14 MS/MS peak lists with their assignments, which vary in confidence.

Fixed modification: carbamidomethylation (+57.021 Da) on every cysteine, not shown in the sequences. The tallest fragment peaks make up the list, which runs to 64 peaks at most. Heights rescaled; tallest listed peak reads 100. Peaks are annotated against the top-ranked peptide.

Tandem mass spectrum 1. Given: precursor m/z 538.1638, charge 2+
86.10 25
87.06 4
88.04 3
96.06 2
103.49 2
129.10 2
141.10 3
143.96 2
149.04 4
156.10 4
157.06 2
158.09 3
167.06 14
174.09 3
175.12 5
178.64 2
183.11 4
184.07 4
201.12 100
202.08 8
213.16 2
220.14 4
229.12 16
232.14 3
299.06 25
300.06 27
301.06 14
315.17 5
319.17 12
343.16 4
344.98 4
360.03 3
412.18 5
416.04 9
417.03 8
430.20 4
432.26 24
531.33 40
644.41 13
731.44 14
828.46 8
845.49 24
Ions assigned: none
Best match: not identified

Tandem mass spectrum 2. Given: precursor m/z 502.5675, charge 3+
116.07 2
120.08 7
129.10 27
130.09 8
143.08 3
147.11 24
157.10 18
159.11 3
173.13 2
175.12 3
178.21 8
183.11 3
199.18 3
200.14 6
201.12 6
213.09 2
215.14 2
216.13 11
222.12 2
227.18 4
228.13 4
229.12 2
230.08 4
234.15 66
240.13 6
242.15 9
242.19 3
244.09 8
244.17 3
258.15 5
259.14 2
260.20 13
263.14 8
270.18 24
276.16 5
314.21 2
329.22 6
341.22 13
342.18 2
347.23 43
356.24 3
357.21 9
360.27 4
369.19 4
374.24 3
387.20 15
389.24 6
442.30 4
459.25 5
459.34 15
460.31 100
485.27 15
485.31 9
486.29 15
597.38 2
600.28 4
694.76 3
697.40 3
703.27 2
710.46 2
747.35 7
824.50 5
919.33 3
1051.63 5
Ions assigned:
y1-H2O+ 129.10
y1-NH3+ 130.09
y1+ 147.11
int(LS-CO) 173.13
int(LS-H2O) 183.11
int(LL-CO) 199.18
int(LS) 201.12
y2-H2O+ 216.13
int(LL) 227.18
y2+ 234.15
int(KE-H2O) 240.13
int(KE) 258.15
int(LLS) 314.21
y3-H2O+ 329.22
y3+ 347.23
y4-H2O+ 442.30
y4+ 460.31
y5+ 597.38
y6+ 710.46
Best match: NKET[+79.9663]Y[+79.9663]IHLLSK
Estimated confidence: secure, 98%
Alternative assignments: none

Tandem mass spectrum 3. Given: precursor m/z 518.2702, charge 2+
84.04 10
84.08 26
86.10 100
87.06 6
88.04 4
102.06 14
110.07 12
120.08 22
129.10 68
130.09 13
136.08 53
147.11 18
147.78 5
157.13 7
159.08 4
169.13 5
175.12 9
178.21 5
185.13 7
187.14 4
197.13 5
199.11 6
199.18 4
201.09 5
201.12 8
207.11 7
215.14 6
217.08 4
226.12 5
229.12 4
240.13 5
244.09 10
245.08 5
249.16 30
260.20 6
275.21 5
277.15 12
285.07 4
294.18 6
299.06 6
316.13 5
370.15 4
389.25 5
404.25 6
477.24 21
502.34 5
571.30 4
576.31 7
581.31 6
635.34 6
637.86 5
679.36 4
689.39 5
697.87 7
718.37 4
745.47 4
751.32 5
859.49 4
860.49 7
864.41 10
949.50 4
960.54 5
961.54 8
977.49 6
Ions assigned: none
Best match: unidentified

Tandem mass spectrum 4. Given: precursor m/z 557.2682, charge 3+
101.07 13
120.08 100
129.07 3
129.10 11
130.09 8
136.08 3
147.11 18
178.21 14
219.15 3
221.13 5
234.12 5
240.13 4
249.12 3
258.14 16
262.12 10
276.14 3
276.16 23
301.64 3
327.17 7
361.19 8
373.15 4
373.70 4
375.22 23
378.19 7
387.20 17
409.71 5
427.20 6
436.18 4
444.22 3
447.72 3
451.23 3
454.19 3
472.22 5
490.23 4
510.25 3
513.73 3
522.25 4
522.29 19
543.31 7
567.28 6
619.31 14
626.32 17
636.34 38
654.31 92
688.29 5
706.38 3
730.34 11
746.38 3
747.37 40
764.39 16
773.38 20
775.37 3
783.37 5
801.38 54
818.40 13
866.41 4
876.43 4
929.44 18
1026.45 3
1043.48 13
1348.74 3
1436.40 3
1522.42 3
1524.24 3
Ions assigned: none
Best match: none found

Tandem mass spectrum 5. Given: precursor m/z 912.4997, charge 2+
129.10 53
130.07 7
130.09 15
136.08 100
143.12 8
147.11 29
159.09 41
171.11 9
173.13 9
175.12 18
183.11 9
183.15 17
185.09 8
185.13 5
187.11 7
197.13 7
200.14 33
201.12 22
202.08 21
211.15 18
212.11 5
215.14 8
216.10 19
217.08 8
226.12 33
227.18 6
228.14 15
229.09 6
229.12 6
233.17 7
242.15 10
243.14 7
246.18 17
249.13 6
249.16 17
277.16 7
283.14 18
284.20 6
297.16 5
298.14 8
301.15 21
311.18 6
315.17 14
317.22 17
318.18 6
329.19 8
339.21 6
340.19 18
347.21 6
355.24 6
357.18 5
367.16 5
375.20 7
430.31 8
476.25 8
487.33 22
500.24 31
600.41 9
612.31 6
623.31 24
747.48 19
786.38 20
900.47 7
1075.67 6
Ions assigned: none
Best match: unknown

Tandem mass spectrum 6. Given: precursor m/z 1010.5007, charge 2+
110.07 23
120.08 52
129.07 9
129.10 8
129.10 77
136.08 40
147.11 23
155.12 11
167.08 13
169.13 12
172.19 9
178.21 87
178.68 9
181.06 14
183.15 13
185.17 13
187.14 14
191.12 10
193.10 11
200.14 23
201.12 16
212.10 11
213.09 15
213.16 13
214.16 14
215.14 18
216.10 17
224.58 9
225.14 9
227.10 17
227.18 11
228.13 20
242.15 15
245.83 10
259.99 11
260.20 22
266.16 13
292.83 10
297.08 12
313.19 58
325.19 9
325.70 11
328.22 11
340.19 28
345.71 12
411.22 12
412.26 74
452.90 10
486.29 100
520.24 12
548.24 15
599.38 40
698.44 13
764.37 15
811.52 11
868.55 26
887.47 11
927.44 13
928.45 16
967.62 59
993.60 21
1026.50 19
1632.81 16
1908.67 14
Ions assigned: none
Best match: not identified

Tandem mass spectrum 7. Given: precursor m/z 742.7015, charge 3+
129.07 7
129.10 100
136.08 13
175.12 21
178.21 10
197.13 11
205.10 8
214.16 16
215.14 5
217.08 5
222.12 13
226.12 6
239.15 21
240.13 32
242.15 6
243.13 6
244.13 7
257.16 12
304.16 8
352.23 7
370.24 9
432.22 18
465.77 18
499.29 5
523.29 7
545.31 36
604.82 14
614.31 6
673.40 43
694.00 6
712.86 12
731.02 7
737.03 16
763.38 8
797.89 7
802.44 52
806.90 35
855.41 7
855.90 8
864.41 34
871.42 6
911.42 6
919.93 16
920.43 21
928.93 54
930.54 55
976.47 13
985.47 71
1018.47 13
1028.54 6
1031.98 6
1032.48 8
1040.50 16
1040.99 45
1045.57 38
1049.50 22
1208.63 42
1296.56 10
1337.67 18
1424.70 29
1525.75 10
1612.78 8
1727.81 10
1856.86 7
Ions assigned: none
Best match: none found

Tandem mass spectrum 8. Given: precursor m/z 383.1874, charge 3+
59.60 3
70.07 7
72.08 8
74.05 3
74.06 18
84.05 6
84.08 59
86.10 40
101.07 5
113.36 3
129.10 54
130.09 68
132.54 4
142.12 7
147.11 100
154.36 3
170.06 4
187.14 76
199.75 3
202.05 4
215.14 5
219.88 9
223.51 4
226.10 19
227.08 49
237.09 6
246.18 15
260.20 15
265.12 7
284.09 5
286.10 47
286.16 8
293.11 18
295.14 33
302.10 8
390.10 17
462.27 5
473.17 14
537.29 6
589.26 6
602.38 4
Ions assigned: none
Best match: unassigned

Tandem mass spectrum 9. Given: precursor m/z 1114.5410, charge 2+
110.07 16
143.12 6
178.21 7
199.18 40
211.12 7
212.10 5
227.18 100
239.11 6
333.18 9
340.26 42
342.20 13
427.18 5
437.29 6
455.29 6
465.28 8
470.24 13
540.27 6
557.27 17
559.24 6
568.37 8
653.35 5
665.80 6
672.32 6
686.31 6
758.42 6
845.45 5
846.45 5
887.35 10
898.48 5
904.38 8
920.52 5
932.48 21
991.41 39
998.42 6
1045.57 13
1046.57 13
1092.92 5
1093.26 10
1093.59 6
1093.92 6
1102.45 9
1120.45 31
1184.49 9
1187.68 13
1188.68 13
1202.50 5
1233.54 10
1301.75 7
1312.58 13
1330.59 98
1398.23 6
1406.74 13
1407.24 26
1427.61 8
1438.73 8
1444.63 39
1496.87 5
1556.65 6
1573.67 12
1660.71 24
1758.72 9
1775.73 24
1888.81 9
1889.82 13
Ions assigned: none
Best match: not identified

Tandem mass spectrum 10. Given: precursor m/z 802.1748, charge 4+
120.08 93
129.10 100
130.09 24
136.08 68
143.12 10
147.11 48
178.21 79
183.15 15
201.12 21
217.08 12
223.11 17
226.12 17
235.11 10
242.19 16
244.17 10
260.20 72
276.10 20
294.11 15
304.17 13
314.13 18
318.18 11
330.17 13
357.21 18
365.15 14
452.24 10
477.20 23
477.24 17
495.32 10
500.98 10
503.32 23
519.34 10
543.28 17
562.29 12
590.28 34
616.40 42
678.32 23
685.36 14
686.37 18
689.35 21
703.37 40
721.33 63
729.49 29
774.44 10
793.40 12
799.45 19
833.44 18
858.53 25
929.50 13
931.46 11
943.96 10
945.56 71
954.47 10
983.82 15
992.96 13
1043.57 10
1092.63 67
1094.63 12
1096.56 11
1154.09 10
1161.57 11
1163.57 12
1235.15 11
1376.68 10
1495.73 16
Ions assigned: none
Best match: no reliable match

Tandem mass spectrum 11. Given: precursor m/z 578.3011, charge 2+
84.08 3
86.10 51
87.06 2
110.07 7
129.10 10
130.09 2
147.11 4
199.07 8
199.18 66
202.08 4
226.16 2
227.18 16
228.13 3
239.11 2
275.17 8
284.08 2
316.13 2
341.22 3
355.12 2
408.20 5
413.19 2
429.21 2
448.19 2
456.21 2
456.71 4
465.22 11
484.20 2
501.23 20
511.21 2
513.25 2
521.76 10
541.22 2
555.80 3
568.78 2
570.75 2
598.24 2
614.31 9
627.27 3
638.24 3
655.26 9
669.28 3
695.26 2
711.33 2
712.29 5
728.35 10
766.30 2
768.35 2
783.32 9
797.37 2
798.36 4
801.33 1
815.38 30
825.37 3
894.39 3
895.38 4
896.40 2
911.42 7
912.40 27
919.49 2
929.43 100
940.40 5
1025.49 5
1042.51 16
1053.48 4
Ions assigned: none
Best match: unassigned

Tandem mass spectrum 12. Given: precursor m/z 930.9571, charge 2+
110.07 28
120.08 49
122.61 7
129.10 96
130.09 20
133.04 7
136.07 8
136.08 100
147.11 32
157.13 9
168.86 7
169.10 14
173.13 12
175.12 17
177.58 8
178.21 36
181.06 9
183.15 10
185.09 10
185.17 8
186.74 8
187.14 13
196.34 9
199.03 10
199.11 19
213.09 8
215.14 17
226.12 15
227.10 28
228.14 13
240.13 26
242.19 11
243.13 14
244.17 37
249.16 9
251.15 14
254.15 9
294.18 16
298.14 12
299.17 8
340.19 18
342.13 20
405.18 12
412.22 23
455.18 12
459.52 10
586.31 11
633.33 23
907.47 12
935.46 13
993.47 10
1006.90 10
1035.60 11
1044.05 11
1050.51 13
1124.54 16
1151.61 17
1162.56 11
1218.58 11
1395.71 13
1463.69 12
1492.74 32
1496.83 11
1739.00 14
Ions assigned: none
Best match: no confident match

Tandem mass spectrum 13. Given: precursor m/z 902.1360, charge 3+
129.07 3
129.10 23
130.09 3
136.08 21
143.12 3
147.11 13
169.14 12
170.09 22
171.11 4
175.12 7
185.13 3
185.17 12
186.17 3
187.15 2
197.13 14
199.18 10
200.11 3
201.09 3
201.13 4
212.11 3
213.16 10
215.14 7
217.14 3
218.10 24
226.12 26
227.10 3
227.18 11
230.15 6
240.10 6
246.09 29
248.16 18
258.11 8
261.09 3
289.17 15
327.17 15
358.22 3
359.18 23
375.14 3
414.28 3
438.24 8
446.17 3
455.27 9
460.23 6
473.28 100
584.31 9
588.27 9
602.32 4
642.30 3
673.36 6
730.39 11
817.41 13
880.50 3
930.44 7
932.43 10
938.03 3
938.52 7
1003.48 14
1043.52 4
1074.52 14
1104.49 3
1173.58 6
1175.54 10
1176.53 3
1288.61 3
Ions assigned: none
Best match: none found

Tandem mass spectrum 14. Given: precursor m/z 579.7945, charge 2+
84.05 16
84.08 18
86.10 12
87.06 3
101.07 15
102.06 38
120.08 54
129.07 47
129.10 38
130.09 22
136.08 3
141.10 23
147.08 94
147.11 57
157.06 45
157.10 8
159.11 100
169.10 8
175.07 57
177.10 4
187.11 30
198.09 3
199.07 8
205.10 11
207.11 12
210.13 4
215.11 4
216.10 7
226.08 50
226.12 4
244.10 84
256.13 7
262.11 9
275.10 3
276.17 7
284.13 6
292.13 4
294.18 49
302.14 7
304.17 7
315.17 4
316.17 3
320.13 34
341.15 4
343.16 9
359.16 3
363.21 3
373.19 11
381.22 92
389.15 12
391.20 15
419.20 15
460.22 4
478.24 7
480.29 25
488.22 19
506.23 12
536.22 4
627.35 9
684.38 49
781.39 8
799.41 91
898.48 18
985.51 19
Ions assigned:
immonium K-NH3 84.08
immonium L/I 86.10
immonium N 87.06
a1+ 129.07
y1-H2O+ 129.10
y1-NH3+ 130.09
immonium Y 136.08
y1+ 147.11
b1+ 157.06
a2+ 216.10
b2-H2O+ 226.08
b2+ 244.10
b3-H2O+ 389.15
a4+ 478.24
b4-H2O+ 488.22
b4+ 506.23
y7-NH3+ 898.48
y8-NH3+ 985.51
Best match: [+42.0106]-NSYVVT[+79.9663]LIK
Estimated confidence: favoured, 80%
Alternative assignments: [+42.0106]-NS[+79.9663]YVVTLIK (outside chance, 15%)
The peaks do not settle the modification site.

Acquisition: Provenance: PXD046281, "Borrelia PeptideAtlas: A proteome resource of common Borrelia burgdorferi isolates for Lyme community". Sampled organism(s): Borreliella burgdorferi. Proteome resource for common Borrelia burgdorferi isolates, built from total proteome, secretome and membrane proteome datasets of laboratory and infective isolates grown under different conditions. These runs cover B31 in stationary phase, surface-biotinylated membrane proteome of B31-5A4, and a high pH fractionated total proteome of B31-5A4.